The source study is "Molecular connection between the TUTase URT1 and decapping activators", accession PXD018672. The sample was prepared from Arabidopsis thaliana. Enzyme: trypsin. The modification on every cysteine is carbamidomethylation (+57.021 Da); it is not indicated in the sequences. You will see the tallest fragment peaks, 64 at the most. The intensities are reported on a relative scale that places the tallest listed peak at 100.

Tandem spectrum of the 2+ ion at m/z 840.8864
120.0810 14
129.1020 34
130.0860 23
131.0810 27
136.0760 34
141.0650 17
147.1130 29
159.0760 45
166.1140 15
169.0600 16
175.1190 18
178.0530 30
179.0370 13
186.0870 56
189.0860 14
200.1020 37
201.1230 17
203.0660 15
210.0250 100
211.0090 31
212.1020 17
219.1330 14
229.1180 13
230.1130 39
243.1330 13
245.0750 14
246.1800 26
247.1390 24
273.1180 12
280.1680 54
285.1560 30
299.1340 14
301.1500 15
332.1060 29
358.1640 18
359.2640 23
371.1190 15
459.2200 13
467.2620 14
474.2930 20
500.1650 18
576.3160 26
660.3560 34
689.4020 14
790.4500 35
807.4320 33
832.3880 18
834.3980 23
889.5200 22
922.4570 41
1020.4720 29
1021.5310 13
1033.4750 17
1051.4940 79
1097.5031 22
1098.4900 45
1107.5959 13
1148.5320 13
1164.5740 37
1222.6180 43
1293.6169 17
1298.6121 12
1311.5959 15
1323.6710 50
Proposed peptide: ANSDEIEDFGEDIVK, 0.99
Monoisotopic mass: 1679.7526 Da | Error: +3.3 ppm | Bonds covered: 12 of 14 | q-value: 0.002 | Precursor neutral mass: 1679.758 Da | Specificity: one end was not made by the enzyme | Order not shown by the fragments: A1-N2, G10-E11
Peaks accounted for:
147.1130,y1
246.1800,y2
359.2640,y3
474.2930,y4
660.3560,y6
807.4320,y7
922.4570,y8
1051.4940,y9
1164.5740,y10
1293.6169,y11
186.0870,b2
273.1180,b3
129.1020,y1-H2O
130.0860,y1-NH3
1033.4750,y9-H2O
169.0600,b2-NH3
371.1190,b4-NH3
500.1650,b5-NH3
332.1060,internal SDE
120.0810,immonium F